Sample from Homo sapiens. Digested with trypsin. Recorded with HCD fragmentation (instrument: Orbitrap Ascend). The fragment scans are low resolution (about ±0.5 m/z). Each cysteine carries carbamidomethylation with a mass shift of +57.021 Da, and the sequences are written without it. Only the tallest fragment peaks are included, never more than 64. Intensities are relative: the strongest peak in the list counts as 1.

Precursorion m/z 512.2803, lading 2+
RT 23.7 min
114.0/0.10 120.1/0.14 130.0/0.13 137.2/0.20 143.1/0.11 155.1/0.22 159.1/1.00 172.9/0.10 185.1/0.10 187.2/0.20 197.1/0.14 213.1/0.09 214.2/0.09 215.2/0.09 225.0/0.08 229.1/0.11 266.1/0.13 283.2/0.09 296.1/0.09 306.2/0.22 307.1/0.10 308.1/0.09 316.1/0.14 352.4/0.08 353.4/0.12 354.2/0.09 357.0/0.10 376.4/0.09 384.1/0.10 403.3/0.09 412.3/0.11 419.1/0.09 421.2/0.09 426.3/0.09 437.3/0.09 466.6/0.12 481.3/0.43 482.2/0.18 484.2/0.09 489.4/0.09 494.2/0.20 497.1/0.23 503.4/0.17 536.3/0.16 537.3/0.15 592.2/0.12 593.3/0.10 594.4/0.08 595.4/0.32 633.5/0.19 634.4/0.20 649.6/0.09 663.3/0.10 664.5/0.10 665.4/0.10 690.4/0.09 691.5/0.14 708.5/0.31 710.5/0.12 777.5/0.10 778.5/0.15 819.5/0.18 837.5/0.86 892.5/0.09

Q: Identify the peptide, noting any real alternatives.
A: SVELNPTQK[Label:13C(6)15N(2)]
Chance of being right: 0.99

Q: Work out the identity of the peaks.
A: 155.1 y1, 283.2 y2, 384.1 y3, 481.3 y4, 595.4 y5, 708.5 y6, 837.5 y7, 187.2 b2, 316.1 b3, 137.2 y1-H2O, 690.4 y6-H2O, 819.5 y7-H2O, 159.1 a2, 503.4 p-H2O^2, 482.2 y4 M+1

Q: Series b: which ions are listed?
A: b2 and b3.